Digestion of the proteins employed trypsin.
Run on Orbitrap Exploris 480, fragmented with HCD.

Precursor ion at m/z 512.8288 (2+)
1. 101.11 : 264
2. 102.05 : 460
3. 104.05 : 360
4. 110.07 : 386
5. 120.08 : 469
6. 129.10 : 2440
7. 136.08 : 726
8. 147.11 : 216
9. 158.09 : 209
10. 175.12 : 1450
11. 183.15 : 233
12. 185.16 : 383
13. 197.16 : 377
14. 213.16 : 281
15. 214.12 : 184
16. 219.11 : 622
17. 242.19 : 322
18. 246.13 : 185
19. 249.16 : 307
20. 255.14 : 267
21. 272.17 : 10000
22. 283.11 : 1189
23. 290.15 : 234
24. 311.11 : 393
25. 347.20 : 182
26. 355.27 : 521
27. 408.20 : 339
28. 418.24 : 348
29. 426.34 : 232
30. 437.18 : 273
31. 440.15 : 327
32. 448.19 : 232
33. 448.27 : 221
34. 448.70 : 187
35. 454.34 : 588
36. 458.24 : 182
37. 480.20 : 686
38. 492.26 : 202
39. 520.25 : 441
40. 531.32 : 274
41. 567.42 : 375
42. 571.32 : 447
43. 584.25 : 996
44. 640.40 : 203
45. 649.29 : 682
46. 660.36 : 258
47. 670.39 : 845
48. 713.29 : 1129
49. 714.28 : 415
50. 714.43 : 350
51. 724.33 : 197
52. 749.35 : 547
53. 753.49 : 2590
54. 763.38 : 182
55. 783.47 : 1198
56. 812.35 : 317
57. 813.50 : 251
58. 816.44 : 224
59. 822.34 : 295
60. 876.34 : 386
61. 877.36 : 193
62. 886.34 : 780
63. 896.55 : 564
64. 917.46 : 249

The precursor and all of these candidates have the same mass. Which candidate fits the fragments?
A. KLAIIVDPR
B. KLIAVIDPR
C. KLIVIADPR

Candidate C, KLIVIADPR.

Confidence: 99%
Identified fragments: 101.11 a1; 158.09 y1-NH3; 175.12 y1; 185.16 int(IV-CO); 213.16 int(IV); 242.19 b2; 255.14 y2-NH3; 272.17 y2; 355.27 b3; 426.34 a4; 454.34 b4; 458.24 y4; 567.42 b5; 571.32 y5; 670.39 y6; 753.49 b7; 783.47 y7; 896.55 y8
Likely also present: M(ox)YEFM(ox)DR [z=2] - 290.15 y2; 311.11 b2; 437.18 y3; 440.15 b3; 584.25 y4; 713.29 y5